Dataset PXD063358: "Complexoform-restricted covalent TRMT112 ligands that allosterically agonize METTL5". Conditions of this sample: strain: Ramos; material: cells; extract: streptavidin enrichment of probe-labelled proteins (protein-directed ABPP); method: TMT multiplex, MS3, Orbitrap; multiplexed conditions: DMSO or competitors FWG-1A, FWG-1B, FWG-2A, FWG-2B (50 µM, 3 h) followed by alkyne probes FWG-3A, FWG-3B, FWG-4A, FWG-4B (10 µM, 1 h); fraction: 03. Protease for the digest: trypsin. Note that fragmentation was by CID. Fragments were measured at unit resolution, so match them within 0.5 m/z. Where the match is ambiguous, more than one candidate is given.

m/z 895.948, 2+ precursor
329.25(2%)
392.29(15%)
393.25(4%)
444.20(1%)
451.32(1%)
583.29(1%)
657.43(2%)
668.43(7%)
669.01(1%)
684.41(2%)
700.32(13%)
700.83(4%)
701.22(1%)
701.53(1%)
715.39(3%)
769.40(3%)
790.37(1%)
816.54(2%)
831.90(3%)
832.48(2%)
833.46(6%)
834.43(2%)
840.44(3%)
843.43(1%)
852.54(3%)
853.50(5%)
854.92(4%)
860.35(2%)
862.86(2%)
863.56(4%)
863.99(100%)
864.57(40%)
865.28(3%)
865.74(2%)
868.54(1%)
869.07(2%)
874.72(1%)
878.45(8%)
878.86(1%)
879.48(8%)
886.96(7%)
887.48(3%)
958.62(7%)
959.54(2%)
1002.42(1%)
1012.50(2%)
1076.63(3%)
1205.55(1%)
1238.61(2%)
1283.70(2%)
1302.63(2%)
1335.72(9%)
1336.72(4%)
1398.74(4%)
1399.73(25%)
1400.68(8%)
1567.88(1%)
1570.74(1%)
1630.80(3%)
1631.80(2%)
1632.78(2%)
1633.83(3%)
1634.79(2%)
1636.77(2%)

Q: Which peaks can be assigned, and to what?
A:
y3+ +M[+15.9949]AR 393.25
y7+ 833.46
y10+ +TAA 1076.63
y13+ +PPE 1399.73
y13++ 700.32
b1+ +[+304.2071]-S 392.29
b4+ +PPE 715.39
b7+ +TAA 958.62
b10+ +PVE 1283.70
b11+ +D 1398.74
p-H2O++ 886.96
y7+ M+1 834.43
b7+ M+1 959.54
y13+ M+1 1400.68

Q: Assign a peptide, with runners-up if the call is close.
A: [+304.2071]-SPPETAAPVEDM[+15.9949]AR (prob. 0.99)

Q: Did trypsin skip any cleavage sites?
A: None.